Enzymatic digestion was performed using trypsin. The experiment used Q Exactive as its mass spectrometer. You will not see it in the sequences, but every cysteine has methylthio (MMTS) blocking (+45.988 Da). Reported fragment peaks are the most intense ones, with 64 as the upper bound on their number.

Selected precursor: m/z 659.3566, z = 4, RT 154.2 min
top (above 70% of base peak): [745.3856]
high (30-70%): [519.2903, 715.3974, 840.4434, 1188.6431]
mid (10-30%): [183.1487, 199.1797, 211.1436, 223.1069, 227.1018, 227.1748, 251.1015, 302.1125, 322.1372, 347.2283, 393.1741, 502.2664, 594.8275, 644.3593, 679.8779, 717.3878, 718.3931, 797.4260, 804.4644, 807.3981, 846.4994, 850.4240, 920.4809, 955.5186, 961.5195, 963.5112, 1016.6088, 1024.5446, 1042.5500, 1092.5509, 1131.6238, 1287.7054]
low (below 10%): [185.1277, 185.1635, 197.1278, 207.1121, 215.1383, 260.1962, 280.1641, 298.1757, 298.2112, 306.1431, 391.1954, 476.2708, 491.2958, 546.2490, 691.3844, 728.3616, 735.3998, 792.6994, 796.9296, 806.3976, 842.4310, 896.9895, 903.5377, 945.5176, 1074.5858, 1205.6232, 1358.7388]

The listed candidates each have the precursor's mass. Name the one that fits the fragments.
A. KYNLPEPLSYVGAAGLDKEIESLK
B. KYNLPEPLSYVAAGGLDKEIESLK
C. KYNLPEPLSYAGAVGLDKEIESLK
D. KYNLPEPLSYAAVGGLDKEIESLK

Chosen: D (KYNLPEPLSYAAVGGLDKEIESLK).

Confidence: near certain
Ion assignments: 183.1487 internal-LP-CO; 211.1436 internal-LP; 223.1069 internal-SY-CO; 227.1018 internal-PE; 251.1015 internal-SY; 260.1962 y2; 280.1641 internal-PLS-H2O; 298.1757 internal-PLS; 306.1431 internal-YAA; 322.1372 internal-SYA; 347.2283 y3; 391.1954 internal-YNL; 393.1741 internal-SYAA; 476.2708 y4; 491.2958 a4; 502.2664 b4-NH3; 519.2903 b4; 594.8275 y11 2+; 644.3593 y12 2+; 679.8779 y13 2+; 715.3974 y14 2+; 717.3878 a6; 718.3931 y6; 728.3616 b6-NH3; 745.3856 b6; 796.9296 y15 2+; 797.4260 y15 2+ M+1; 840.4434 y16 2+; 842.4310 b7; 846.4994 y7; 896.9895 y17 2+; 945.5176 y18 2+; 955.5186 b8; 961.5195 y8; 1024.5446 b9-H2O; 1042.5500 b9; 1074.5858 y9; 1131.6238 y10; 1188.6431 y11; 1205.6232 b10; 1287.7054 y12; 1358.7388 y13